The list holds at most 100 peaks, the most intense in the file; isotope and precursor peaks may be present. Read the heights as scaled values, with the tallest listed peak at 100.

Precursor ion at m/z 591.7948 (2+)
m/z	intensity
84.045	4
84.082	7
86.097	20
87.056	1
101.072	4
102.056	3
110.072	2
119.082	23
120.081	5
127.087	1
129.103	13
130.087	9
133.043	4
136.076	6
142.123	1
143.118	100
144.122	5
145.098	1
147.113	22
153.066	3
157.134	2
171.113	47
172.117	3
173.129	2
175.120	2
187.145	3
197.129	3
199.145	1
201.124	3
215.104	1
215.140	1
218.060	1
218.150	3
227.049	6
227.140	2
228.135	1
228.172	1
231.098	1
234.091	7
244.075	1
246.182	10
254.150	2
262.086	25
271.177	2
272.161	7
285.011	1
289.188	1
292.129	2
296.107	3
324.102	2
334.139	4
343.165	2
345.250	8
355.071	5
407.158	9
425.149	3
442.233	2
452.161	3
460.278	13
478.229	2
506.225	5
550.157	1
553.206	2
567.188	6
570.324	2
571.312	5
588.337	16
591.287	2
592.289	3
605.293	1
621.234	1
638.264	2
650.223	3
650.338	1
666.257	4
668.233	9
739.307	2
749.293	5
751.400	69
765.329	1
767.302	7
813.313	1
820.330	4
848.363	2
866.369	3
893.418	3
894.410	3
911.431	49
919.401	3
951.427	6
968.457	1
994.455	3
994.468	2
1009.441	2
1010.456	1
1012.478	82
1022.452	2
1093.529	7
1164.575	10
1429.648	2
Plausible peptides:
#1 AVTC(+57.02)YQDVVK (0.99)
Modified residues: carbamidomethylation on C4 | Chemical formula: C51H83N13O17S | Calculated monoisotopic mass: 1181.5751 Da | Error: -0.0 ppm | Share of listed intensity explained: 77% | Cleavages seen: 8 of 9 | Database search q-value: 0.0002 | From protein: Glutamate-1-semialdehyde 2,1-aminomutase (hemL, A0A7H8U8S2) | Species: Enterobacter cloacae | Order not fixed by the main ion series: A1-V2
Fragment matches: 84.045 immonium Q-NH3; 84.082 immonium K-NH3; 101.072 immonium Q; 129.103 y1-H2O; 130.087 y1-NH3; 133.043 immonium C(cam); 136.076 immonium Y; 143.118 a2; 144.122 a2 13C; 147.113 y1; 171.113 b2; 172.117 b2 13C; 173.129 int VT-CO; 199.145 int VV; 201.124 int VT; 215.104 int DV; 228.172 y2-H2O; 234.091 int TC(+57.02)-CO; 244.075 int TC(+57.02)-H2O; 246.182 y2; 254.150 b3-H2O; 262.086 int TC(+57.02); 272.161 b3; 292.129 int YQ; 296.107 int C(+57.02)Y-CO; 324.102 int C(+57.02)Y; 345.250 y3; 407.158 int YQD; 425.149 int TC(+57.02)Y; 442.233 int QDVV; 452.161 int C(+57.02)YQ; 460.278 y4; 506.225 int YQDV; 553.206 int TC(+57.02)YQ; 567.188 int C(+57.02)YQD; 570.324 y5-H2O; 571.312 y5-NH3; 588.337 y5; 751.400 y6; 820.330 b7-H2O; 893.418 y7-H2O; 894.410 y7-NH3; 911.431 y7; 919.401 b8-H2O; 994.468 y8-H2O; 1012.478 y8; 1093.529 y9-H2O

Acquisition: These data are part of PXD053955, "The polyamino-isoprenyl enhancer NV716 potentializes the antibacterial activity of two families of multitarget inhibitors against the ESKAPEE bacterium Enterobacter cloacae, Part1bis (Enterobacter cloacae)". This one is from Enterobacter cloacae. Conditions of this sample: strain: ATCC 23355; material: cell lysate; extract: streptavidin enrichment of click-labelled proteins. The protein sample was treated with trypsin for digestion. Acquisition was done on Q Exactive Plus. Processing: isotope clusters collapsed and converted to charge 1; other peaks left as measured.